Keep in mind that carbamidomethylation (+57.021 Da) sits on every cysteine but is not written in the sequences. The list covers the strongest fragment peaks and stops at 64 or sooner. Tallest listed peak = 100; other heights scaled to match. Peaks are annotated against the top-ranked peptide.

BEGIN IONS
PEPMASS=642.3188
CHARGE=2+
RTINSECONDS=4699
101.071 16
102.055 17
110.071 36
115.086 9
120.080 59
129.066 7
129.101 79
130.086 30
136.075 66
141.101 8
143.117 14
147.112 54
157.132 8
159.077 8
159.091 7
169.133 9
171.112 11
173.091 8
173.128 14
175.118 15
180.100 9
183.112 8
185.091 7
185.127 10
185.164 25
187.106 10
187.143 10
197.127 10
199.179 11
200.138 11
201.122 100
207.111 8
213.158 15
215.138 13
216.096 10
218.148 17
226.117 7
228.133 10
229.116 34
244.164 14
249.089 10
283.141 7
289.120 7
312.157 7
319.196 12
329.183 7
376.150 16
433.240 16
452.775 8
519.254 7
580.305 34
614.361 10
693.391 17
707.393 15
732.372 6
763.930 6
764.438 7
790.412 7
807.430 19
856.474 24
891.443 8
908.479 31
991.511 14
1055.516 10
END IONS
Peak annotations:
147.112 y1 +K
218.148 y2 +A
319.196 y3 +T
433.240 y4 +N
580.305 y5 +F
693.391 y6 +I
807.430 y7 +N
908.479 y8 +T
1055.516 y9 +M[Oxidation]
229.116 b2 +DI
376.150 b3 +M[Oxidation]
129.101 y1-H2O
130.086 y1-NH3
200.138 y2-H2O
790.412 y7-NH3
891.443 y8-NH3
991.511 y9-CH4SO
519.254 y9-H2O 2+
201.122 a2
173.091 int(TA)
216.096 int(TN)
228.133 int(NI)
249.089 int(M[Oxidation]T)
329.183 int(TNI)
120.080 immonium F
Peptide matches:
  DIM[Oxidation]TNIFNTAK (0.99)
Elemental formula: C55H90N14O19S; Monoisotopic mass: 1282.6227 Da; Precursor mass error: +0.2 ppm; Bond coverage: 9 of 10; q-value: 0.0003; Precursor neutral mass: 1282.623 Da; Order not shown by the fragments: D1-I2

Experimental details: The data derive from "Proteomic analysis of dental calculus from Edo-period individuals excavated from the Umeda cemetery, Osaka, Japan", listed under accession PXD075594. Recorded for this sample: organism: Homo sapiens; material: dental calculus (archaeological). Enzymatic digestion was performed using trypsin. These are HCD spectra acquired on Q Exactive Plus.